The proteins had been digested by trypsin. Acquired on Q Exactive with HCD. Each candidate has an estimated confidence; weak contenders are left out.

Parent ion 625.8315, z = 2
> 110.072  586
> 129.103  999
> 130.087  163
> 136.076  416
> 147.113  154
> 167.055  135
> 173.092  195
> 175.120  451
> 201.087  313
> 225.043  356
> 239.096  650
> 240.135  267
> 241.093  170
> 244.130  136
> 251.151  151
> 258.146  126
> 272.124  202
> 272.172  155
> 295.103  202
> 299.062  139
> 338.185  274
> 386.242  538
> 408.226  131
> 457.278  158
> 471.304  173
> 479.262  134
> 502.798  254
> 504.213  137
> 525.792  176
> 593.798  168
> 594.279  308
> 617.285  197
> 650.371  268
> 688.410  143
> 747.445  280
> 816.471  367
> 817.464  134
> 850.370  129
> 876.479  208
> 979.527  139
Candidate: MDKEYLAKPR
Estimated probability: 90%
Elemental formula: C55H91N15O16S
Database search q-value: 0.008
Residues whose order the peaks leave open: M1-D2, K3-E4, Y5-L6, A7-K8
Peaks accounted for:
Y immonium	136.08
y1	175.12
y2	272.17
y4	471.30
y8^2	502.80
b4	504.21
y6	747.45